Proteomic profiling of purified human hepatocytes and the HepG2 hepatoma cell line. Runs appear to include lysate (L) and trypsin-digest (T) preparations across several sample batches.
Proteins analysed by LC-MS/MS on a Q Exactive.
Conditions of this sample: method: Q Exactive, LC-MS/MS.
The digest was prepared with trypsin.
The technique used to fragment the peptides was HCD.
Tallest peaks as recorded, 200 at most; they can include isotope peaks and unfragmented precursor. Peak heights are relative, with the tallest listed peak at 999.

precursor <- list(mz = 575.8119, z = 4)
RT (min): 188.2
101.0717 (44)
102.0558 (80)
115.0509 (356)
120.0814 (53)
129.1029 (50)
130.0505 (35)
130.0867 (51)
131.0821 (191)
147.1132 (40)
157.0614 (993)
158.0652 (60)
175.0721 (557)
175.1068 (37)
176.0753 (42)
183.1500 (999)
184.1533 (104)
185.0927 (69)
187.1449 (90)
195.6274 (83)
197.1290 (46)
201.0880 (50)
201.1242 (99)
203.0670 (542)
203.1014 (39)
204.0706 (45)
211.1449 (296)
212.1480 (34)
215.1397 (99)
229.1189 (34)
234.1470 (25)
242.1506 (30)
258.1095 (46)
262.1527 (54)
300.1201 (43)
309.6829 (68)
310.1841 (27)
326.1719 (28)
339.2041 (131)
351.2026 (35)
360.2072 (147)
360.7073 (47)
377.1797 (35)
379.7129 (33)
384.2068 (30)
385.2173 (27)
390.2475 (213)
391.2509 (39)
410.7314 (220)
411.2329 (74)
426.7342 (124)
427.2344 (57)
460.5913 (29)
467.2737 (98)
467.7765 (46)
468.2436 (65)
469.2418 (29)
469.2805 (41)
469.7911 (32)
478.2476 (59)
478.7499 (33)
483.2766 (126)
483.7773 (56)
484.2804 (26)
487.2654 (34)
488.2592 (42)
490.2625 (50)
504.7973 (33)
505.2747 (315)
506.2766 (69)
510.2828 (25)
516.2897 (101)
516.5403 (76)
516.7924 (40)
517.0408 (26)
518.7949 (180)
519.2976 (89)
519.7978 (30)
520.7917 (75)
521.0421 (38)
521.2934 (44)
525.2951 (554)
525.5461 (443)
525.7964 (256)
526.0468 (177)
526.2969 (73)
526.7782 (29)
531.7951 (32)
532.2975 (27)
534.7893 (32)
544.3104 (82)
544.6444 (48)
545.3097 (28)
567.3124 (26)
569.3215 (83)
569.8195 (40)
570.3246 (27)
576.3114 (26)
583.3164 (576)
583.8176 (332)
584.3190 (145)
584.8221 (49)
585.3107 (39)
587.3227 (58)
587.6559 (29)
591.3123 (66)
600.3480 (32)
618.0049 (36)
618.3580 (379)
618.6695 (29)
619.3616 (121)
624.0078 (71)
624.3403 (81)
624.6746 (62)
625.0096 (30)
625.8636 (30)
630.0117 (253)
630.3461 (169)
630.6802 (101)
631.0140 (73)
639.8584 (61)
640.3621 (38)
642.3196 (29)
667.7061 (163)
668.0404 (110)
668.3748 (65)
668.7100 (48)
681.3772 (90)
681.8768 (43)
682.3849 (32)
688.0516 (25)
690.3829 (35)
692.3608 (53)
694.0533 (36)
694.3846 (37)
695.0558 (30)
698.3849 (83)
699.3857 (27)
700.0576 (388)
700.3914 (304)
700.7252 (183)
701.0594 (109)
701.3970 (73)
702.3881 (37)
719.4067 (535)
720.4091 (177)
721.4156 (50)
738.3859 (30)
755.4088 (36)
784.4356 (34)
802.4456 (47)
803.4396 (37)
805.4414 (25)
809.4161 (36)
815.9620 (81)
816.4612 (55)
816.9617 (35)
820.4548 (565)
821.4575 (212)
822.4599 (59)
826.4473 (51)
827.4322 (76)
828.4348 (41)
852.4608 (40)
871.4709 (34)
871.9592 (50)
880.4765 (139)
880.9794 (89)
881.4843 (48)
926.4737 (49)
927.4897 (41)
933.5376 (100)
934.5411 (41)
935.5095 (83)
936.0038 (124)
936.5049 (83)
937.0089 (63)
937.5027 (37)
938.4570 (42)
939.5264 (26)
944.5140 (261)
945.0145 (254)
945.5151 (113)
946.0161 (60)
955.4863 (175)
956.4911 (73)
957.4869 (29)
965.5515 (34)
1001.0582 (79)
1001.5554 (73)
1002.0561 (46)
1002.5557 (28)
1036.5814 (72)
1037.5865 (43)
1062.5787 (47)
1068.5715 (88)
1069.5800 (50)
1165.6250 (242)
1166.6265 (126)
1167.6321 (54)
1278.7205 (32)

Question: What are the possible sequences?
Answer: SDPIQEIRDLAEITTLDRSK - secure, 99%

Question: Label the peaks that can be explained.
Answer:
imm Q	101.0717
imm E	102.0558
y1-H2O	129.1029
y1-NH3	130.0867
y1	147.1132
a2	175.0721
int(TT-CO)	175.1068
a2 M+1	176.0753
int(PI-CO)	183.1500
int(PI-CO) M+1	184.1533
int(TT-H2O)	185.0927
int(IT-CO)	187.1449
y3(2+)	195.6274
int(IT-H2O)	197.1290
int(AE)	201.0880
int(DL-CO)	201.1242
b2	203.0670
int(TT)	203.1014
b2 M+1	204.0706
int(PI)	211.1449
int(PI) M+1	212.1480
int(IT)	215.1397
int(DL)	229.1189
y2	234.1470
int(IQ)	242.1506
int(QE)	258.1095
b3	300.1201
y5(2+)	309.6829
y5(2+) M+1	310.1841
int(DPI)	326.1719
int(PIQ)	339.2041
y6-H2O(2+)	351.2026
y6(2+)	360.2072
y6(2+) M+1	360.7073
y3	390.2475
y3 M+1	391.2509
y7(2+)	410.7314
y7(2+) M+1	411.2329
y8(2+)	467.2737
y8(2+) M+1	467.7765
int(PIQE)	468.2436
int(IQEI)	484.2804
y4-H2O	487.2654
y4	505.2747
y4 M+1	506.2766
y18(4+)	525.2951
y18(4+) M+1	525.5461
y18(4+) M+2	525.7964
y18(4+) M+3	526.0468
y9(2+)	531.7951
y9(2+) M+1	532.2975
y14(3+)	544.3104
y14(3+) M+1	544.6444
y10(2+)	567.3124
y15(3+)	587.3227
y15(3+) M+1	587.6559
y5-H2O	600.3480
y5	618.3580
y5 M+1	619.3616
y16(3+)	630.0117
y16(3+) M+1	630.3461
y16(3+) M+2	630.6802
y16(3+) M+3	631.0140
y17(3+)	667.7061
y17(3+) M+1	668.0404
y17(3+) M+2	668.3748
y17(3+) M+3	668.7100
y18(3+)	700.0576
y18(3+) M+1	700.3914
y18(3+) M+2	700.7252
y18(3+) M+3	701.0594
y6	719.4067
y6 M+1	720.4091
y6 M+2	721.4156
y7-H2O	802.4456
y14(2+)	815.9620
y14(2+) M+1	816.4612
y14(2+) M+2	816.9617
y7	820.4548
y7 M+1	821.4575
y7 M+2	822.4599
y15-H2O(2+)	871.4709
y15(2+)	880.4765
y15(2+) M+1	880.9794
y15(2+) M+2	881.4843
y8	933.5376
y8 M+1	934.5411
y16-H2O(2+)	935.5095
y16-NH3(2+)	936.0038
y16-NH3(2+) M+1	936.5049
y16-NH3(2+) M+2	937.0089
y16-NH3(2+) M+3	937.5027
y16(2+)	944.5140
y16(2+) M+1	945.0145
y16(2+) M+2	945.5151
y16(2+) M+3	946.0161
y17(2+)	1001.0582
y17(2+) M+1	1001.5554
y17(2+) M+2	1002.0561
y17(2+) M+3	1002.5557
y9	1062.5787